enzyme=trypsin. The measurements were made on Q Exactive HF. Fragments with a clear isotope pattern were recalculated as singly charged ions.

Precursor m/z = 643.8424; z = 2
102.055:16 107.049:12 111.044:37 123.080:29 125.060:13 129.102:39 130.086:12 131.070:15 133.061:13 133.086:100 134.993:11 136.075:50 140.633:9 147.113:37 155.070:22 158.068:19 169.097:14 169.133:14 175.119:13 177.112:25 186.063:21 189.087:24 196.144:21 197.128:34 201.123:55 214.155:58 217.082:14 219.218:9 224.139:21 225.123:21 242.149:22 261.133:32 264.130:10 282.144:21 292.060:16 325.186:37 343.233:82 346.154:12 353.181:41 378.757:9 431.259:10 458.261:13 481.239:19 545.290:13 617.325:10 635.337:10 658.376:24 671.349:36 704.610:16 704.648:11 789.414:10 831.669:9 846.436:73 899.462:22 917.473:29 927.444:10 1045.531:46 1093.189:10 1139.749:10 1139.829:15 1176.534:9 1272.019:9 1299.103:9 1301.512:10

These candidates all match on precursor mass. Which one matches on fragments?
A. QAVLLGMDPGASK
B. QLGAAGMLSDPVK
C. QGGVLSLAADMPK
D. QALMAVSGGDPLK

B

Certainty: 99%
Peak annotations: [(343.233, "y(3)"), (846.436, "y(8)"), (214.155, "a(2)"), (1045.531, "y(11)"), (353.181, "b(4)-NH3"), (129.102, "y(1)-H2O"), (147.113, "y(1)"), (917.473, "y(9)"), (658.376, "y(6)"), (242.149, "b(2)"), (899.462, "y(9)-H2O"), (224.139, "b(2)-H2O"), (225.123, "b(2)-NH3"), (282.144, "b(3)-NH3"), (481.239, "b(6)-NH3"), (545.290, "y(5)"), (458.261, "y(4)"), (130.086, "y(1)-NH3"), (789.414, "y(7)")]